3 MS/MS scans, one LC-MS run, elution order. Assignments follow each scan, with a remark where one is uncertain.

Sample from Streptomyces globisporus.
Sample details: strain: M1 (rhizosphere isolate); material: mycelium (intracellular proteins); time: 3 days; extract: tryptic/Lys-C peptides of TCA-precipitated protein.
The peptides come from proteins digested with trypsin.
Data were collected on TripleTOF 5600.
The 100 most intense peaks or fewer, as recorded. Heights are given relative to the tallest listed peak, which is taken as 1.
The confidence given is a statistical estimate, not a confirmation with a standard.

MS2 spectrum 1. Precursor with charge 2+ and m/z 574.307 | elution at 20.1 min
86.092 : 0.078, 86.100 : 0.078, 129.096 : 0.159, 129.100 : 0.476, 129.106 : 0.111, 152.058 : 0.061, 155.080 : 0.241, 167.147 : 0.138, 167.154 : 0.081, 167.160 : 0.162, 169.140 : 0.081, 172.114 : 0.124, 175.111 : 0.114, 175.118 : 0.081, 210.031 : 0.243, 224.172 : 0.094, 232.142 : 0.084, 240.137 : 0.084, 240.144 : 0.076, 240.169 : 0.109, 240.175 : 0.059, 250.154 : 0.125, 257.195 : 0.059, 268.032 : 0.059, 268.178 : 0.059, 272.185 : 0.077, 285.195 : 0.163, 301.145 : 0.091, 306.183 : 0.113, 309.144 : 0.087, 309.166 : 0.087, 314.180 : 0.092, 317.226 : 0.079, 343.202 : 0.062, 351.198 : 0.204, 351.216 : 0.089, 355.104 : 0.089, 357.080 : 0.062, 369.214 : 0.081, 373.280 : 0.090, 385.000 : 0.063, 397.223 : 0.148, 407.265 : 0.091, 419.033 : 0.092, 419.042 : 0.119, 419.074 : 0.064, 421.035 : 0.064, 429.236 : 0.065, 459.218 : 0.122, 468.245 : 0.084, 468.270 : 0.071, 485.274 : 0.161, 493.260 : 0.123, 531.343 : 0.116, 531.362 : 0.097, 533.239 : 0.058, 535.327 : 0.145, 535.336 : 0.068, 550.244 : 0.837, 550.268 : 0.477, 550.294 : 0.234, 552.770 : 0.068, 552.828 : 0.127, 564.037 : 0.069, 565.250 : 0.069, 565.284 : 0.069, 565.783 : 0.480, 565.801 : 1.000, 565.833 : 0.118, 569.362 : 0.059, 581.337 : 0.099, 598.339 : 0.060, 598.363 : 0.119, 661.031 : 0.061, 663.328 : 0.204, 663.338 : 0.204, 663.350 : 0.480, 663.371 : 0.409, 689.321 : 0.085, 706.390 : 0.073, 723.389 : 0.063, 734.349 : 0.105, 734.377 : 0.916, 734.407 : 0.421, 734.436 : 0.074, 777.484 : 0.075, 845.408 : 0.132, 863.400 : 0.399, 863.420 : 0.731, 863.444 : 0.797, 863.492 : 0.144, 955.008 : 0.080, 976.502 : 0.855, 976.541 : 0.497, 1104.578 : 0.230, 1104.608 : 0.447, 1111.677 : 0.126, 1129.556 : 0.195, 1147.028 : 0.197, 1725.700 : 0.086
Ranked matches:
* (carb)-KIEALGSSSGR - 85%
Marked peaks:
y1+ 175.118
y2+ 232.142
y6+ 550.268
y7+ 663.338
y8+ 734.377
y9+ 863.420
y10+ 976.502
b2+ 285.195
b4+ 485.274
b5+ 598.363
y6-NH3+ 533.239
y9-H2O+ 845.408
b4-NH3+ 468.245
b5-NH3+ 581.337
a2+ 257.195
p-NH3++ 565.801

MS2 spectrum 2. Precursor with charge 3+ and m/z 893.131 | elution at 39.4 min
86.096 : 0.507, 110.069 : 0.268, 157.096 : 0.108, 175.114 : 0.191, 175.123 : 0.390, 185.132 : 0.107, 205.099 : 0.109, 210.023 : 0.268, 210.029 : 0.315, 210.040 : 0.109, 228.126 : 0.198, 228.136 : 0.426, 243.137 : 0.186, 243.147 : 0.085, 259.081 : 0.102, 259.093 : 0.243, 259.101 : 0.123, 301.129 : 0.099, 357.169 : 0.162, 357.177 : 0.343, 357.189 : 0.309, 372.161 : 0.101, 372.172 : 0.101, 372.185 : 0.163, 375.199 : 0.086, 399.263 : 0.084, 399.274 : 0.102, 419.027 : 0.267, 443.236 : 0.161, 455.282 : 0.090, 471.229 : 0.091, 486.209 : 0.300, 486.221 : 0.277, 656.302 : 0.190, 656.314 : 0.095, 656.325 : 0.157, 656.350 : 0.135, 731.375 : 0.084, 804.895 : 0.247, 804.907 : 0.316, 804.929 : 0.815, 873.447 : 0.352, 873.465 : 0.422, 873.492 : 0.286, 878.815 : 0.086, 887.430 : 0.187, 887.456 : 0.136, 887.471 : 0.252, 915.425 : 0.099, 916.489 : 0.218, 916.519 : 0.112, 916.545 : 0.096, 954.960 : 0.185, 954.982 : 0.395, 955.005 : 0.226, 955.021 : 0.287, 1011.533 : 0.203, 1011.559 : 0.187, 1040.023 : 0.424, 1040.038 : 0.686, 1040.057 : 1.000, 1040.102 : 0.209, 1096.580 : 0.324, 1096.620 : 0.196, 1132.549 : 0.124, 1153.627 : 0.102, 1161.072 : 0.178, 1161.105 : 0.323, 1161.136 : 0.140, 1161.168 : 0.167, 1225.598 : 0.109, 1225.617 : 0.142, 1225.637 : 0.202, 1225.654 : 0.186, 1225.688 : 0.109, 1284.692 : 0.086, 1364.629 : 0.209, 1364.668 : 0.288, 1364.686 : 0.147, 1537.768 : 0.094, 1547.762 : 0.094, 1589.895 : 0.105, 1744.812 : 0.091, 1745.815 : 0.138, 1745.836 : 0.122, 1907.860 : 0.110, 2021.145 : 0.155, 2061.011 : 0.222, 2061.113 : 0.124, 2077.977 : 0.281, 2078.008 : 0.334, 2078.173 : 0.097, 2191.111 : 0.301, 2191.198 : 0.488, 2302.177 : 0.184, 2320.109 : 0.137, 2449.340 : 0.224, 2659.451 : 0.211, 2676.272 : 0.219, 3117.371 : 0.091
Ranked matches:
* (carb)-AIEEIGLYHPVQNPSRIEVNAER - 35%
Marked peaks:
y3+ 375.199
y14++ 804.929
y15++ 873.447
y16++ 954.982
y17++ 1011.533
y18++ 1040.038
y19++ 1096.580
y20++ 1161.105
y21++ 1225.617
b2+ 228.136
b3+ 357.177
b4+ 486.221
b6+ 656.325
y3-H2O+ 357.189
y4-H2O+ 471.229
p-NH3+++ 887.456
imm(L/I) 86.096
imm(H) 110.069

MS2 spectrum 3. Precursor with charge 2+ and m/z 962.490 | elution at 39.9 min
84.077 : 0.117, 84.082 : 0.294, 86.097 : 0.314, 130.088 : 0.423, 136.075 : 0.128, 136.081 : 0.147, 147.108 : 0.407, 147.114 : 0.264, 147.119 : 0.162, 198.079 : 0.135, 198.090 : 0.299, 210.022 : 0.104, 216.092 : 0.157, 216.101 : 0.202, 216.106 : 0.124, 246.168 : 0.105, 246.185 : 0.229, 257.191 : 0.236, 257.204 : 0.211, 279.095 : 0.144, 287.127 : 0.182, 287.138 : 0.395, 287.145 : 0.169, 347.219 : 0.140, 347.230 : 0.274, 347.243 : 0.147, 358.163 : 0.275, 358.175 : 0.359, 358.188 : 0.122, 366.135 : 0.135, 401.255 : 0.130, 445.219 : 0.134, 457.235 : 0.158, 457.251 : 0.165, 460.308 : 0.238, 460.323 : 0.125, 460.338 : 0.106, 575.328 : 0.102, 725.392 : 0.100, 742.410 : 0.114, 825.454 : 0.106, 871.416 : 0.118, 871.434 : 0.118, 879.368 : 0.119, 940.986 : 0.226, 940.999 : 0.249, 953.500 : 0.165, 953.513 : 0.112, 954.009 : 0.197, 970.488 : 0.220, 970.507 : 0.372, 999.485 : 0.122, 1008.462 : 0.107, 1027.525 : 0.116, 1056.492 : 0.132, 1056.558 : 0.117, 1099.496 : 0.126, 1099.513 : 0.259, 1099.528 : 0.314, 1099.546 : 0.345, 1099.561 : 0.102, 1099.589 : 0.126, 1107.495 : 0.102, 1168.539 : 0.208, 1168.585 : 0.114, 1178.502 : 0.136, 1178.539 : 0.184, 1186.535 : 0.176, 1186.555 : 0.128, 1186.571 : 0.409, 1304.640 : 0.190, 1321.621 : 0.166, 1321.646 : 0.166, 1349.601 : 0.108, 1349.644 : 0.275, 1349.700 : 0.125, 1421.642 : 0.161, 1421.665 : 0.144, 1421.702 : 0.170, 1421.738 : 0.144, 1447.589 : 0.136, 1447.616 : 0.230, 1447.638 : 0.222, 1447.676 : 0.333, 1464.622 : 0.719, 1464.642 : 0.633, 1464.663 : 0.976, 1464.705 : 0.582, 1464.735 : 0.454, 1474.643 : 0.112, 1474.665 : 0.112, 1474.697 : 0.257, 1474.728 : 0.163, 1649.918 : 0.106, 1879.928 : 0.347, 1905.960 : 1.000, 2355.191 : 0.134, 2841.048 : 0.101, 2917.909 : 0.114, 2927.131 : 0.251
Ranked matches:
* (carb)-TAAAVEREVESYDLTVK - 90%
Protein match: Peptidase S8 and S53, subtilisin, kexin, sedolisin (SGL43_05262, A0ABM9H3L1) | Protein positions: 614-630
Marked peaks:
y1+ 147.114
y2+ 246.185
y3+ 347.230
y4+ 460.308
y7+ 825.454
b2+ 216.101
b3+ 287.138
b4+ 358.175
b5+ 457.235
b8+ 871.434
b9+ 970.488
b10+ 1099.546
b11+ 1186.571
b12+ 1349.644
b13+ 1464.663
y1-NH3+ 130.088
y11-NH3+ 1321.646
b2-H2O+ 198.090
b11-H2O+ 1168.539
b13-NH3+ 1447.638
p-H2O++ 953.500
int EVE 358.163
int SYD 366.135
imm(K-NH3) 84.082
imm(L/I) 86.097
imm(Y) 136.075
p-H2O++ iso1 954.009